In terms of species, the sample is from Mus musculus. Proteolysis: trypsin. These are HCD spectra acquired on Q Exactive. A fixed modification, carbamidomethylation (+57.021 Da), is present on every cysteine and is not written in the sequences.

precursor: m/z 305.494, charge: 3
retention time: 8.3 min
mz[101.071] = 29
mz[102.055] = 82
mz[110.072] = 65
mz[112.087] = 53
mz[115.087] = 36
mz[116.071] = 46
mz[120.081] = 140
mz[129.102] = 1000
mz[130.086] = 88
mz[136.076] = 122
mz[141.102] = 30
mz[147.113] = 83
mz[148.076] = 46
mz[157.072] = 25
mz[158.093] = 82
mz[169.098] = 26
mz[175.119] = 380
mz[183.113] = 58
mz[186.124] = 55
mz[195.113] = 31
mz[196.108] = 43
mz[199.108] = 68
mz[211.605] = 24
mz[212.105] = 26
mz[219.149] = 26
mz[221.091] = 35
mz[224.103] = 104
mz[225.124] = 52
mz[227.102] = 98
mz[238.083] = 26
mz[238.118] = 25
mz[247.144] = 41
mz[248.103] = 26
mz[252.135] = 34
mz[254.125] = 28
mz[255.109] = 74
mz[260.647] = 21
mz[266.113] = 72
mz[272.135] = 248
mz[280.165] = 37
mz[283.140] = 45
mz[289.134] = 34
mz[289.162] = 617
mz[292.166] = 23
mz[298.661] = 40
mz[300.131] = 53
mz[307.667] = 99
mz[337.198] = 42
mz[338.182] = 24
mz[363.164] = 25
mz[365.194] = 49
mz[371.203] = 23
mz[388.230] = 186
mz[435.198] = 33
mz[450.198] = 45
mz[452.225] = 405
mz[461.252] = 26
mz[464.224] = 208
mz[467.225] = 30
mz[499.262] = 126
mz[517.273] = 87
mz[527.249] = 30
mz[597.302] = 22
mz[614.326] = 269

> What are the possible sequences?
DGKPEVNR, almost certain

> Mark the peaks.
y1 = 175.119, y2 = 289.162, y3 = 388.230, y4 = 517.273, y5 = 614.326, y5++ = 307.667, b5 = 527.249, y1-NH3 = 158.093, y2-NH3 = 272.135, y3-NH3 = 371.203, y4-H2O = 499.262, y5-NH3 = 597.302, y5-H2O++ = 298.661, b3-H2O = 283.140, immonium E = 102.055, immonium R-NH3 = 112.087